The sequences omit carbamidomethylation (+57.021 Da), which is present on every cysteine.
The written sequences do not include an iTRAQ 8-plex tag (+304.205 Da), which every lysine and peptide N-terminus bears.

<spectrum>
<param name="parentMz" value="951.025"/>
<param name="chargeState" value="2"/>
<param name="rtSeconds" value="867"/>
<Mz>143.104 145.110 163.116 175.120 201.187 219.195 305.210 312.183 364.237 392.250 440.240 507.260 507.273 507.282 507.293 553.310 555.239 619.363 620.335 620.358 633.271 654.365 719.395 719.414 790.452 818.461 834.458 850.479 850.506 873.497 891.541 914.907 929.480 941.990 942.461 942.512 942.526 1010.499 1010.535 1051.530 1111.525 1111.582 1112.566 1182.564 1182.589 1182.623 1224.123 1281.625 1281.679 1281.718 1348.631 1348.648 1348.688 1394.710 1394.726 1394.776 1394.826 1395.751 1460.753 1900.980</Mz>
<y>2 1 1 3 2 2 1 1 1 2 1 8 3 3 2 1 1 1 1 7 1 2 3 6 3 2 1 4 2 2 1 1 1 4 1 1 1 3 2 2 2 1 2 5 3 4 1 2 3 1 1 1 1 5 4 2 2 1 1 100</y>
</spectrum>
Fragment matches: 620.358 -> b3, 719.414 -> b4, 850.479 -> y7, 1182.589 -> y10, 1281.679 -> y11, 507.273 -> b2, 790.452 -> b5, 175.120 -> y1, 392.250 -> b1, 1394.776 -> y12, 1051.530 -> b7, 654.365 -> y5, 1010.535 -> y8, 873.497 -> b6-H2O, 1111.582 -> y9, 942.512 -> prec-NH3²⁺, 553.310 -> y4, 312.183 -> y2, 1348.688 -> b10, 440.240 -> y3
Potential peptides:
  SDLVATCPVTLQHR (0.99)
PTMs: only the fixed ones; Chemical formula: C74[13C]7H137N24[15N]O25S; Calculated monoisotopic mass: 1900.0143 Da; Bonds covered: 12 of 13; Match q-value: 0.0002; Neutral mass: 1900.035 Da; Order not fixed by the main ion series: P8-V9

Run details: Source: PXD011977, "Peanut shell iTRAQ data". Sample origin: Arachis hypogaea. Sample conditions: run type: fraction series; material: shell; extract: high-pH reversed-phase peptide fraction; itraq channels: mixed treatment conditions. Proteins were subjected to digestion with trypsin. What were the spectra measured on? TripleTOF 5600.